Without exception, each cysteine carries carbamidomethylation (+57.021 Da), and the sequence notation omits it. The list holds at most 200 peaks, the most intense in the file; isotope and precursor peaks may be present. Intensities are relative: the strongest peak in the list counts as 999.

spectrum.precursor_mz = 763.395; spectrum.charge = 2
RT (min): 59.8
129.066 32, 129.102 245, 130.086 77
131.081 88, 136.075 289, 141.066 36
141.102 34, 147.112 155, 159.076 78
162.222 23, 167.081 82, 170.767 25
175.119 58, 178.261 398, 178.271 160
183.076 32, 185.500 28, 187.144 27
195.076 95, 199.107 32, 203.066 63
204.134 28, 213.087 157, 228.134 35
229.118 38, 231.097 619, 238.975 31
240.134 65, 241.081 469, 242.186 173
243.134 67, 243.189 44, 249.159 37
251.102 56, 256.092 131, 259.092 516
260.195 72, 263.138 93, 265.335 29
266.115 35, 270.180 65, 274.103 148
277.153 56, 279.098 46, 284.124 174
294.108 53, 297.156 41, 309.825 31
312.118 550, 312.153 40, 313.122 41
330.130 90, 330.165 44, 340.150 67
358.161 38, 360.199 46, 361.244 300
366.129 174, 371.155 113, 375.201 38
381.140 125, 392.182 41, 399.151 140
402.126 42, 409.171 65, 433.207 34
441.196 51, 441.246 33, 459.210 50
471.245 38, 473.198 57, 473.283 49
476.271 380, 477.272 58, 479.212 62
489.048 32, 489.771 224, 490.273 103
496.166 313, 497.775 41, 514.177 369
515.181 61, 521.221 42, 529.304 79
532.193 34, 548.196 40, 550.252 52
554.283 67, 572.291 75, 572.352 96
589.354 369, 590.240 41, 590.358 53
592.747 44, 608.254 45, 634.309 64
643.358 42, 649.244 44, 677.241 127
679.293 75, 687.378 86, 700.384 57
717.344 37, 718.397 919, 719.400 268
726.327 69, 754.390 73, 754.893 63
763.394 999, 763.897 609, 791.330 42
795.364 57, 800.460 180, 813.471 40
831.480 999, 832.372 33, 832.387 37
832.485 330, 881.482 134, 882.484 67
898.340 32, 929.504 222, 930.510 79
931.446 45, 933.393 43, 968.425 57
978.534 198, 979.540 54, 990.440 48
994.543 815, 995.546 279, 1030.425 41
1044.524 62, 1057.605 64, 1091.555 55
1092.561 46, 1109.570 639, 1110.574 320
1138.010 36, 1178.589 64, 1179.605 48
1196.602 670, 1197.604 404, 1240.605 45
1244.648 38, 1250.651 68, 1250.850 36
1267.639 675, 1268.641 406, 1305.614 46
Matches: {"(pyro)-QEVEKELDVLQGR": "fairly confident"}
Bonds covered: 10 of 12 | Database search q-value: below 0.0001 | From protein: Neuronal pentraxin receptor (NPTXR, A0A096NK41) | Position in protein: 265-277 | Measured neutral mass: 1524.775 Da
Fragment annotation: 175.12 (y1), 360.20 (y3), 473.28 (y4), 572.35 (y5), 687.38 (y6), 800.46 (y7), 929.50 (y8), 1057.61 (y9), 529.30 (y9++), 643.36 (y11++), 241.08 (b2), 340.15 (b3), 726.33 (b6), 213.09 (a2), 312.15 (a3), 754.39 (precursor-H2O++), 763.39 (precursor++), 754.89 (precursor-H2O++ iso1), 763.90 (precursor++ iso1), 930.51 (y8 iso1)
Looks chimeric with: EEASDYLELDTIK (2+, m/z 763.36): 147.11 (y1), 259.09 (b2), 260.20 (y2), 330.13 (b3), 361.24 (y3), 476.27 (y4), 589.35 (y5), 718.40 (y6), 831.48 (y7), 994.54 (y8), 1109.57 (y9), 1196.60 (y10), 1267.64 (y11)

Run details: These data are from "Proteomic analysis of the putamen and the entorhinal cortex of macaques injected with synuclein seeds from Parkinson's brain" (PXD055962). Recorded for this sample: organism: Papio (baboon). The digesting enzyme was trypsin. Mass spectrometer Orbitrap Fusion Lumos, fragmentation HCD.